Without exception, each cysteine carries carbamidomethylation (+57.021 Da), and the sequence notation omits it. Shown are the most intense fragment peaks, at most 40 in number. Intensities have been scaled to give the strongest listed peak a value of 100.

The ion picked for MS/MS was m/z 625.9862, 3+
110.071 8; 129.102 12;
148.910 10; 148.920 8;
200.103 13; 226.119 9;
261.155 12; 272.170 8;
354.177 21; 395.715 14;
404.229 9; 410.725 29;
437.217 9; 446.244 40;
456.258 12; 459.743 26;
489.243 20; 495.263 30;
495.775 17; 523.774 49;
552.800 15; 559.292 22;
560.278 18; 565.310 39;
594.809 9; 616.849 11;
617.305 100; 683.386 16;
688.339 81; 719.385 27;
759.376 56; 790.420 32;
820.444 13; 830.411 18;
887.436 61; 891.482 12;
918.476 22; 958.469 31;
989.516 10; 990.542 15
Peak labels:
y4 489.243
y5 +A 560.278
y6 +G 617.305
y7 +A 688.339
y8 +A 759.376
y9 +A 830.411
y10 +G 887.436
y11 +A 958.469
b7 565.310
b9 +PG 719.385
b10 +A 790.420
b10²⁺ 395.715
b11 +Q 918.476
b11²⁺ 459.743
b12 +A 989.516
b12²⁺ 495.263
b13²⁺ +G 523.774
b14²⁺ +A 559.292
b15²⁺ +A 594.809
int AQ 200.103
int GPA 226.119
int PGAQ 354.177
Putative IDs: {"KGPGGPAPGAQAGAAAGAGQER": "confident, 99%"}
Error: +1.1 ppm; Explained intensity: 73%; Backbone bonds with an ion: 11 of 21; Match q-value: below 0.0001; Precursor neutral mass: 1874.937 Da; Order not fixed by the main ion series: K1-A7, P8-G9, G19-R22
Another precursor seems to contribute: RALDNLHAVNK, charge 2, m/z 625.85; its peaks: y2 261.155, b4 456.258, b6 683.386, b7 820.444, b8 891.482, b9 990.542

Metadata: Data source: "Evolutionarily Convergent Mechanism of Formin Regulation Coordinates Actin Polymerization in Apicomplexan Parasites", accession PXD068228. Sample origin: Toxoplasma gondii ME49. Sample conditions: strain: ME49; extract: in-gel tryptic digest. The protease used was trypsin. Measurements were performed with Orbitrap Eclipse as the instrument.